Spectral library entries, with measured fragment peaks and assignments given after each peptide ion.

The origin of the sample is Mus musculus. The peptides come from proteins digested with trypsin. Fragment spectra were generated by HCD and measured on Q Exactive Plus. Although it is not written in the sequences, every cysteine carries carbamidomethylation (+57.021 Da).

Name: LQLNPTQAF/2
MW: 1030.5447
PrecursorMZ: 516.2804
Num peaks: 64
72.081 195
74.061 46 immonium T
84.045 210 immonium Q-NH3
84.081 179
86.097 999 immonium L/I
87.056 61 immonium N
97.729 34
101.071 226 immonium Q
102.055 75
104.053 68
110.071 120
120.081 784 immonium F
129.066 34
129.102 165
130.065 287
130.086 93
131.118 89
136.076 103
143.118 115
147.112 111
159.091 83
159.112 52
166.086 555 y1
169.133 76
170.060 97
171.113 74 PT-CO internal
173.128 34
175.119 93
181.096 48 PT-H2O internal
187.143 73
191.118 31
199.107 34 PT internal
199.180 42
200.103 39 QA internal
201.123 67
212.103 42 NP internal
215.139 38
217.136 65
225.123 71 b2-NH3
228.134 53 LN internal
230.113 47 TQ internal
237.122 154 y2
242.149 310 b2
258.145 52
288.203 32
295.140 38
309.155 83 PTQ-H2O internal
316.674 60
325.186 232 LNP internal
327.166 99 PTQ internal
347.171 49 y3-H2O
355.233 58 b3
356.191 36 QLN internal
395.135 35
398.201 58 PTQA internal
469.276 130 b4
524.282 47
537.266 38
550.272 35
563.280 51 y5
639.308 41
649.371 54 b6-H2O
663.357 41
786.481 81
Probability: 98%

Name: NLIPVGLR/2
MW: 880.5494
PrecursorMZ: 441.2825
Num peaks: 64
69.070 28
70.066 354 immonium P
72.081 291 immonium V
74.061 57
84.045 62
84.081 132
86.097 999 immonium L/I
87.056 31 a1
88.040 43
97.731 66
101.071 45
102.055 38
104.053 63
110.071 111
120.081 315
129.102 130
130.065 28
130.086 58
136.075 92
143.118 42 GL-CO internal
147.113 102
155.118 28
157.133 16
158.093 32 y1-NH3
169.133 38 PV-CO internal
171.113 52 GL internal
173.128 36
175.071 31
175.119 160 y1
183.112 37
197.128 36 PV internal
199.181 27
200.102 56
200.139 346 a2
201.123 48
228.133 228 b2
229.117 25
232.140 40
242.149 40
251.148 23
254.148 27 PVG internal
260.197 28
265.117 25
266.122 29
271.141 39
271.176 65 y5++
282.181 32
288.203 33 y2
324.192 29 b3-NH3
341.217 158 b3
359.241 31
385.243 47
411.694 90
435.270 51
457.277 39
460.251 25
524.318 30 y5-NH3
541.344 608 y5
564.315 28
565.313 65
591.290 26
654.428 112 y6
678.399 29
704.374 31
Probability: 85%

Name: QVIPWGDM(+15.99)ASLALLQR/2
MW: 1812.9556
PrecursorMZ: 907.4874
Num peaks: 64
127.086 75
129.102 327
130.086 199
136.075 236
147.112 226
155.081 326
155.117 79
159.092 170 immonium W
169.133 98
171.112 73
173.128 197 SL-CO internal
175.118 206 y1
182.129 108
183.113 312 SL-H2O internal
183.149 228 IP-CO internal
197.127 107
199.107 89
200.139 536 a2
201.123 185 SL internal
210.124 329 b2-H2O
211.107 97 b2-NH3
211.143 110 IP internal
213.086 81
215.138 102
217.082 87
226.118 74
228.134 970 b2
229.117 72
233.165 82
244.092 77
244.164 333
256.144 301 PW-CO internal
259.091 95
268.165 271
284.139 207 PW internal
303.175 81 y2
323.207 206 b3-H2O
339.239 73
341.219 338 b3
355.197 72
416.265 85 y3
420.220 81
430.145 97
456.185 247 PWGD internal
513.277 71
543.233 80
585.285 261
705.379 207 y13-CH4SO++
732.360 87
737.378 999 y13++
800.495 216 y7
852.918 77
871.533 195 y8
932.438 106
955.572 73
1018.579 82 y9
1126.625 336 y11-CH4SO
1151.505 230
1154.554 76
1190.607 366 y11
1351.626 192
1376.689 108 y12
1409.755 863 y13-CH4SO
1473.753 783 y13
Probability: 99%

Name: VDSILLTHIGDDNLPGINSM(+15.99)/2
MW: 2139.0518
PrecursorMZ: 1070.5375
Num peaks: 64
155.081 113 PG internal
157.097 37
166.053 153 y1
175.119 95
185.092 34
189.086 51 y2-CH4SO
199.181 36 IL-CO internal
202.082 44 NS internal
227.101 37
227.175 40 IL internal
234.145 40
240.170 36
242.112 58
245.059 34
253.084 311 y2
268.165 152 LPG internal
286.174 36
316.150 49 DSI internal
349.118 143 y3-H2O
350.101 119 y3-NH3
365.181 44
367.128 217 y3
382.208 206 NLPG internal
397.206 58 b4-H2O
469.240 51 PGINS internal
534.301 47
553.262 118
570.285 263 y6-CH4SO
616.272 108 y6-H2O
617.260 154 y6-NH3
634.181 46
634.285 999 y6
706.423 37
739.322 34
765.354 102
812.906 38
861.488 49 b8-H2O
866.394 55
879.490 128 b8
964.581 33 a9
979.485 42 b19-NH3++
992.573 223 b9
1024.507 36
1095.550 40
1100.609 392
1164.615 40 b11
1223.655 37
1245.633 92
1279.648 115 b12
1293.682 36
1393.695 311 b13
1403.740 39
1478.783 216 a14
1481.721 93
1488.740 44
1489.793 39
1506.775 561 b14
1612.857 119
1613.887 131
1624.806 145
1660.839 77 b16
1745.908 37
1746.911 55
1773.935 129 b17
Probability: 99%